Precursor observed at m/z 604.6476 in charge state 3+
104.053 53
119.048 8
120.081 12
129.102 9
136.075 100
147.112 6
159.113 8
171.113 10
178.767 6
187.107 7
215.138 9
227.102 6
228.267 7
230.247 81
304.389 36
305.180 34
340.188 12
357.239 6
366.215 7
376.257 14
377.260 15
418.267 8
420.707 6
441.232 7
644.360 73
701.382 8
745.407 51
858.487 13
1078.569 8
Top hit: VSMLATMGYITPEITGK (low); else VSMLATMGYITPELTGK (low)
Mass alone cannot separate the I and L versions.
Measured neutral mass: 1810.921 Da
Fragment assignments for the leading candidate: 104.053 immonium M, 129.102 y1-18, 136.075 immonium Y, 147.112 y1, 159.113 a2, 187.107 b2, 215.138 internal IT, 227.102 internal PE, 305.180 y3, 418.267 y4, 441.232 internal ITPE, 644.360 y6, 745.407 y7, 858.487 y8, 1078.569 y10

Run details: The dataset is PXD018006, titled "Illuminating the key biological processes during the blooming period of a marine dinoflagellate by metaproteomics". This one is from Prorocentrum donghaiense. Trypsin digestion, Strata-X C18 desalting, high-pH reversed-phase fractionation into 10 fractions, each analysed twice by nano-LC-MS/MS on a Q Exactive HF, data-dependent top-30 acquisition, label-free. Sample conditions: material: cells (field phytoplankton); setting: coastal sea, dinoflagellate bloom area; extract: tryptic peptides, high-pH reversed-phase fraction. Digest: trypsin. The measurements used Q Exactive HF as the mass spectrometer and HCD for fragmentation.